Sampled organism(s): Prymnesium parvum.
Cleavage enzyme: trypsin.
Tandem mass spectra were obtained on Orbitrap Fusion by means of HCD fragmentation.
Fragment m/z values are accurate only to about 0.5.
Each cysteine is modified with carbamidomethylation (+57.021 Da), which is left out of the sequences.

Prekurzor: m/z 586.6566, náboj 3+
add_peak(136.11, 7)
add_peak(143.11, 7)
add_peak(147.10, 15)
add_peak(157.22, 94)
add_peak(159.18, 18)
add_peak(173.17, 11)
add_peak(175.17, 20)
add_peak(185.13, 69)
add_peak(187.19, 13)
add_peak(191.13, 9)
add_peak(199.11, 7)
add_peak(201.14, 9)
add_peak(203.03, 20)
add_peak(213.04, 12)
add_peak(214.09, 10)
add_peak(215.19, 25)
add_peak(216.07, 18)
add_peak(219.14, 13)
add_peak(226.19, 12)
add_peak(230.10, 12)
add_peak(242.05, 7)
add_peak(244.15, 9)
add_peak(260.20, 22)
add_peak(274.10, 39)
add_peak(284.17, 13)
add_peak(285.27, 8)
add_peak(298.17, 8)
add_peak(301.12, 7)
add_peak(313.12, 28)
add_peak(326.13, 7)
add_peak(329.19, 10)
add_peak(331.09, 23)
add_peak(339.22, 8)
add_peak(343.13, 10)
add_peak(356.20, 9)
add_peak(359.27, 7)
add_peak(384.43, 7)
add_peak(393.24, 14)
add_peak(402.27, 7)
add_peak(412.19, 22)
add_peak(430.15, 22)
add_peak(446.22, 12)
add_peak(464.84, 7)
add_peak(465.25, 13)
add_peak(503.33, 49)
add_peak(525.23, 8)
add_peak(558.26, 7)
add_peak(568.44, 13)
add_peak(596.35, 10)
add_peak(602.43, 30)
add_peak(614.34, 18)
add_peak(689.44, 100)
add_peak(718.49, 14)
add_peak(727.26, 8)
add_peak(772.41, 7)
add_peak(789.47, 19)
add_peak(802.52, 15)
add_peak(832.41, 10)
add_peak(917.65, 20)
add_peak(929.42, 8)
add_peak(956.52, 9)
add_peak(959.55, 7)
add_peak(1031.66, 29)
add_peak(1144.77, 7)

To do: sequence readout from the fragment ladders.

In neutral form, the 3+ precursor at m/z 586.6566 has a mass of 1756.948 Da.

The y series is read from the C-terminus and starts from water plus a proton (19.018):
y1 147.10: +128.08 = K/Q
y2 260.20: +113.10 = L/I
y3 359.27: +99.07 = V
y4 446.22: +86.95 = S
y5 503.33: +57.11 = G
y6 602.43: +99.10 = V
y7 689.44: +87.01 = S
y8 802.52: +113.08 = L/I
y9 917.65: +115.13 = D
y10 1031.66: +114.01 = N
y11 1144.77: +113.11 = L/I
Interval from the last y ion to the full peptide (MH+): 613.19 = an unread stretch

b series (read from the N-terminus; start 1.007, a proton):
b2 185.13: +184.12 = a gap that may be A + L/I, or P + S (this step gives no order)
b3 284.17: +99.04 = V
b? 614.34: +330.17 = an unread stretch
b? 956.52: +342.18 = a gap that may be R + W (this step gives no order)

Partial sequence: [184.12 Da]V[330.17 Da]LNDLSVGSVL(K/Q). Any L could be I.

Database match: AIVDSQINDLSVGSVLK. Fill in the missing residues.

AI weighs 184.121, for the gap of 184.12.
DSQ weighs 330.118, for the gap of 330.17.
The whole peptide comes to 1756.957 Da, against 1756.948 measured.

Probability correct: 0.99
Peaks accounted for:
mz,ion
689.44,y7
157.22,a2
185.13,b2
503.33,y5
602.43,y6
1031.66,y10
260.20,y2
917.65,y9
614.34,b6
147.10,y1
802.52,y8
284.17,b3
446.22,y4
596.35,b6-H2O
956.52,b9
359.27,y3
1144.77,y11